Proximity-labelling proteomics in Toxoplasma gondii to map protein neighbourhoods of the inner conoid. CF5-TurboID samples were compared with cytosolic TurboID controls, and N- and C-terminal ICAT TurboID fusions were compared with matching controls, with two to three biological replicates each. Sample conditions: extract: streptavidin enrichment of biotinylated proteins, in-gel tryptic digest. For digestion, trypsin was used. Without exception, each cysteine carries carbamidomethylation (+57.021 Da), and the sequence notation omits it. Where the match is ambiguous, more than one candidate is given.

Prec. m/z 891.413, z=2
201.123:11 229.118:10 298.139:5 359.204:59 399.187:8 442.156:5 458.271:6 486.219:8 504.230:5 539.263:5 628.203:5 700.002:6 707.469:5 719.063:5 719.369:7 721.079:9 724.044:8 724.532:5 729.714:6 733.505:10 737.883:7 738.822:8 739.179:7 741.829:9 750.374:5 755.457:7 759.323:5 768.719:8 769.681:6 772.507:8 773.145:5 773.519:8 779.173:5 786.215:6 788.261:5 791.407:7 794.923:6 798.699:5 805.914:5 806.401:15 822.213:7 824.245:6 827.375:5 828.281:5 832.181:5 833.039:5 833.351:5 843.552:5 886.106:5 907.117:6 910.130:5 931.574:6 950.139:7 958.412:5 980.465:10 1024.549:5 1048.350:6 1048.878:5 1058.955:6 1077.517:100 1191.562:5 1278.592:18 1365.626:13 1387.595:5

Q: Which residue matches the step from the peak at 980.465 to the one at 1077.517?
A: gap=97.052; residue=proline (P); residue mass=97.053

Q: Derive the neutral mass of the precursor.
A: M = (m/z − 1.00728) × 2 = 1780.811 Da.

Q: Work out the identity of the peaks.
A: 359.20 y3+, 458.27 y4+, 719.37 y7+, 806.40 y8+, 980.47 y10+, 1077.52 y11+, 539.26 y11++, 1191.56 y12+, 1278.59 y13+, 1365.63 y14+, 229.12 b2+, 504.23 b5+, 298.14 b3-H2O+, 399.19 b4-H2O+, 486.22 b5-H2O+, 958.41 b10-H2O+, 201.12 a2+

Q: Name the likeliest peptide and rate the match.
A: DLSTSSNPSSSSSSVPSR
Confidence in the match: very strong
Alternative assignments: none in contention